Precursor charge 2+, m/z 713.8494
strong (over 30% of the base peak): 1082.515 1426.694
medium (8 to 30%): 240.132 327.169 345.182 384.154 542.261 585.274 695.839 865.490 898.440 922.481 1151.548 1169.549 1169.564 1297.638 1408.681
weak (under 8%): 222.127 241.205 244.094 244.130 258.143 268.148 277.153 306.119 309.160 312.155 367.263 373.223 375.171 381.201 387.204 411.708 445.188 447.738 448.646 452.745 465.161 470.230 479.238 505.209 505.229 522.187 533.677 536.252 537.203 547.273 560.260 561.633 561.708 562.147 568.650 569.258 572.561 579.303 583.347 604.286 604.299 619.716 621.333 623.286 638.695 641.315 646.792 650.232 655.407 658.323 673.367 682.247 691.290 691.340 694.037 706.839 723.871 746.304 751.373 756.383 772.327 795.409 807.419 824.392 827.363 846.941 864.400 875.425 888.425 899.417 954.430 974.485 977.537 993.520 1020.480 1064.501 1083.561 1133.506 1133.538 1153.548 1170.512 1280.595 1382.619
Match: EKSPSFFVNDEK - secure
Molecular formula: C64H95N15O22 | Theoretical neutral mass: 1425.6776 Da | Precursor error: +4.6 ppm | Intensity explained: 45% | Bond coverage: 9 of 11 | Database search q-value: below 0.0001 | Protein: DNA primase (dnaG, A0A0H3CCD7) | Taxon: Caulobacter vibrioides | Neutral mass: 1425.684 Da
Fragment matches: {"240.132": "b2-H2O+", "258.143": "b2+", "327.169": "b3-H2O+", "345.182": "b3+", "505.229": "y4+", "585.274": "y10++", "604.299": "y5+", "658.323": "b6-H2O+", "751.373": "y6+", "898.440": "y7+", "922.481": "b8+", "1064.501": "y9-H2O+", "1082.515": "y9+", "1133.538": "b10-H2O+", "1151.548": "b10+", "1169.549": "y10+", "1280.595": "b11+", "1297.638": "y11+", "1426.694": "p+"}

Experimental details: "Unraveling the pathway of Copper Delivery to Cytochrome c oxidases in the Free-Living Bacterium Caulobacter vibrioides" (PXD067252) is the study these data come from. The sample derives from Caulobacter vibrioides NA1000. Proteins were cut into peptides with trypsin. Acquisition was done on timsTOF Pro.